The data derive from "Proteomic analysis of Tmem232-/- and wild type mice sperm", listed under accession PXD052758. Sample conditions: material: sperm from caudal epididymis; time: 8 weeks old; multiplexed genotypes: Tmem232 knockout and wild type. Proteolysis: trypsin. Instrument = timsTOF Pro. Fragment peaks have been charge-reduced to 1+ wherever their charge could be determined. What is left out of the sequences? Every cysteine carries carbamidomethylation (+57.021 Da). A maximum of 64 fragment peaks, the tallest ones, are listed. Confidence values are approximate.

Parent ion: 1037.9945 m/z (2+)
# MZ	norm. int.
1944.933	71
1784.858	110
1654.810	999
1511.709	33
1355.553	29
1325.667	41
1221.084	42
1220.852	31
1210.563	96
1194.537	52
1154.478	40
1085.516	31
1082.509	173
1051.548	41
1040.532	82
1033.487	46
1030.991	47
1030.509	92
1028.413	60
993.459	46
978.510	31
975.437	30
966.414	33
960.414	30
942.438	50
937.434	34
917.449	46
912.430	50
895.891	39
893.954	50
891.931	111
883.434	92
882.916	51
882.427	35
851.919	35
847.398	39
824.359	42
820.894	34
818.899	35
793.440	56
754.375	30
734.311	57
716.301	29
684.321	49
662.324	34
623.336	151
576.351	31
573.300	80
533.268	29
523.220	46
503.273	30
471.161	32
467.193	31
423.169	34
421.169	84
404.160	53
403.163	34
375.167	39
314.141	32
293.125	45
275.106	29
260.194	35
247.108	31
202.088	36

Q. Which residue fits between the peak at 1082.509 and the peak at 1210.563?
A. The observed gap, 128.054, agrees with the residue mass of glutamine (Q), 128.059.

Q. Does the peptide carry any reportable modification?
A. No, nothing to report.

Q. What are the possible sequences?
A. EYQPFSLQCEAVYEALK (0.99)

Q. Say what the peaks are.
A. 1654.810 = y14 | 1082.509 = y9 | 623.336 = y5 | 891.931 = y15++ | 1210.563 = y10 | 421.169 = b3 | 573.300 = int PFSLQ | 734.311 = b6-H2O | 793.440 = y7 | 882.916 = y15-H2O++ | 993.459 = b8 | 847.398 = b7-H2O | 260.194 = y2 | 818.899 = y14-H2O++ | 403.163 = b3-H2O | 662.324 = y11++ | 975.437 = b8-H2O